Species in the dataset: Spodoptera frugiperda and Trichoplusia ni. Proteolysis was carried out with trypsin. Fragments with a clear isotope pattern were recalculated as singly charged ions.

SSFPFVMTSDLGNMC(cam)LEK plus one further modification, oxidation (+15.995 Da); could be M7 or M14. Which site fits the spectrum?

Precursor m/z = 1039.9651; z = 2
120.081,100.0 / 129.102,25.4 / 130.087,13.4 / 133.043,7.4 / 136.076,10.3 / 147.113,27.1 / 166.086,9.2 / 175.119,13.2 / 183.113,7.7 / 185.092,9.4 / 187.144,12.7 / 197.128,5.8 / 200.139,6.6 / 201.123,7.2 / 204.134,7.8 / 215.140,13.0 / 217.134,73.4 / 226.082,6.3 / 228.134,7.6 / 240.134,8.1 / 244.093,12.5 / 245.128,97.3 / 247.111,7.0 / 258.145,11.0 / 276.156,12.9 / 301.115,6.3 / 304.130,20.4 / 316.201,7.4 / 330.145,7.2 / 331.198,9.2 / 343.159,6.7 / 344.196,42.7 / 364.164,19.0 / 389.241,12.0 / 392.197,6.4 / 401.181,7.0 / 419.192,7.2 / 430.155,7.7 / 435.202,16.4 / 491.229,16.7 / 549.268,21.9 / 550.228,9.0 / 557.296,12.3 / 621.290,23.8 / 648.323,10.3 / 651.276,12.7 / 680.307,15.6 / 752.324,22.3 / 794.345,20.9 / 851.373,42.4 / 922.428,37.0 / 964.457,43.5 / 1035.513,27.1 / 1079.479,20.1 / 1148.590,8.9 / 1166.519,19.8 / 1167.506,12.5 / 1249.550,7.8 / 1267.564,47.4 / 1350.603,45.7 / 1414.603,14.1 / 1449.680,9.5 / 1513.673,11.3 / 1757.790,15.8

Looking at y7 at 851.373, y8 at 964.457 and y11 at 1267.564, the match is with M7, not with M14. Position of the modification: M7. Written out: SSFPFVM(ox)TSDLGNMC(cam)LEK.

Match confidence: 99%
Peak assignments:
147.113	y1
276.156	y2
389.241	y3
549.268	y4
680.307	y5
794.345	y6
851.373	y7
964.457	y8
1079.479	y9
1166.519	y10
1267.564	y11
1414.603	y12
1513.673	y13
1757.790	y15
419.192	b4
129.102	y1-H2O
130.087	y1-NH3
258.145	y2-H2O
1249.550	y11-H2O
1350.603	y12-CH4SO
1449.680	y13-CH4SO
304.130	b3-H2O
401.181	b4-H2O
217.134	internal-FP-CO
245.128	internal-FP
247.111	internal-VM(ox)
344.196	internal-PFV
392.197	internal-FPF
491.229	internal-PFVM(ox)
120.081	F immonium
133.043	C(cam) immonium